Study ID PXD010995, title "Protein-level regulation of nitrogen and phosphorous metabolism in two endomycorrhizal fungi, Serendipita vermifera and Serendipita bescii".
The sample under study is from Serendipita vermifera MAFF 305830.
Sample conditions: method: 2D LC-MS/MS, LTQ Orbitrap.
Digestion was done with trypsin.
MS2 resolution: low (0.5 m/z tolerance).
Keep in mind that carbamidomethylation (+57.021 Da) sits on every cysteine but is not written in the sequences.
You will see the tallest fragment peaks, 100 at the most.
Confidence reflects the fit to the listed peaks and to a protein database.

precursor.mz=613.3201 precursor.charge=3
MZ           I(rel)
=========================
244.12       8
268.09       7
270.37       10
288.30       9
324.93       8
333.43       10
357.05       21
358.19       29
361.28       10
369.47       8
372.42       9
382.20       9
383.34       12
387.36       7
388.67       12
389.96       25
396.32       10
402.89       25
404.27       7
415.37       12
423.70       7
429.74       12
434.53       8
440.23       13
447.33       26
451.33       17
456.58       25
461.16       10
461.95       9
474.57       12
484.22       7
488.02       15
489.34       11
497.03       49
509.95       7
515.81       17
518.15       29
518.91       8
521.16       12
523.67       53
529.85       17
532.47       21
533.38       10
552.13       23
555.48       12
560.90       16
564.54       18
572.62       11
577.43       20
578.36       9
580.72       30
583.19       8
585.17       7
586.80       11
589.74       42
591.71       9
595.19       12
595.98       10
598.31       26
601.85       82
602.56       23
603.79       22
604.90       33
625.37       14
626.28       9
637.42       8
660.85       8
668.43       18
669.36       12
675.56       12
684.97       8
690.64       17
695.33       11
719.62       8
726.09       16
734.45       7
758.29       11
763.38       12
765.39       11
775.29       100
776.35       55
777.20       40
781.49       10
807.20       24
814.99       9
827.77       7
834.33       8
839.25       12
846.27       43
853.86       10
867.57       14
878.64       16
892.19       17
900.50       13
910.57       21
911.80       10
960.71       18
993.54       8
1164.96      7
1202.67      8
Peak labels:
* 389.96 = y3 +GWK
* 489.34 = y4 +V
* 775.29 = y7 +GQT
* 423.70 = y8++ +A
* 589.74 = y16+++
* 383.34 = b7++
* 497.03 = b9++ +IN
* 532.47 = b10++ +A
* 560.90 = b11++ +G
* 758.29 = y7-NH3
* 523.67 = b10-H2O++ or b10-NH3++
* 846.27 = y8 or b16++
* 776.35 = y7 isotope
Best candidate: APQYHAPINAGQTVGWK (confidence 98%)
Modified residues: none
Calculated monoisotopic mass: 1836.9271 Da
Intensity explained: 26%
Cleavages seen: 7 of 16
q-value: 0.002
Protein's organism: Serendipita vermifera
Observed mass: 1836.938 Da
Residues the ladder does not order: P2-P7, I8-N9, Q12-T13, G15-K17